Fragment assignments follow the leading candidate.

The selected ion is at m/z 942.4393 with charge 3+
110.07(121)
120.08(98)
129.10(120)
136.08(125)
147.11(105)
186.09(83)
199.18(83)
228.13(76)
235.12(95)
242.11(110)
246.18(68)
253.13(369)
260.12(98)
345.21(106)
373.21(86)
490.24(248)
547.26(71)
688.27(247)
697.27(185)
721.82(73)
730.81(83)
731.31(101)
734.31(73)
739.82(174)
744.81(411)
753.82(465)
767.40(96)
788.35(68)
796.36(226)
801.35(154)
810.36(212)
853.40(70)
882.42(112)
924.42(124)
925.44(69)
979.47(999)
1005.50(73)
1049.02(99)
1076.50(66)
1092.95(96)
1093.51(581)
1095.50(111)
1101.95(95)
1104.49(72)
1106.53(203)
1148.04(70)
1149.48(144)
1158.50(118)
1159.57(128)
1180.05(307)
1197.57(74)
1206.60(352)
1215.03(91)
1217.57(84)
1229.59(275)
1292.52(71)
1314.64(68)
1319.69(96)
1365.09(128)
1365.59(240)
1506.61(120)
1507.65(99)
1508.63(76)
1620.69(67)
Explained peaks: 110.07 = H immonium | 129.10 = y1-H2O | 136.08 = Y immonium | 147.11 = y1 | 228.13 = int LN | 246.18 = y2 | 490.24 = y8++ | 547.26 = y9++ | 688.27 = b11-H2O++ | 697.27 = b11++ | 744.81 = b12-H2O++ | 753.82 = b12++ | 767.40 = y6 | 801.35 = b13-H2O++ | 810.36 = b13++ | 882.42 = y7 | 979.47 = y8 | 1076.50 = y9-NH3 | 1093.51 = y9 | 1206.60 = y10 | 1319.69 = y11
Assignment: C[Pyro-carbamidomethyl]KDDELTHM[Oxidation]YTLILNPDQTYEVK
Chance of being right: 0.35
Other contenders: none of these - 0.65
Observed mass: 2824.296 Da

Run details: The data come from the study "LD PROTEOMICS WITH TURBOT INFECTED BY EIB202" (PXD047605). In terms of species, the sample is from Scophthalmus maximus. Sample conditions: material: liver lipid droplets; time: 48 hours post-injection; treatment: PBS injection (control). Enzyme used for proteolysis: trypsin. Mass spectrometer: Q Exactive HF. Fragmentation method: HCD.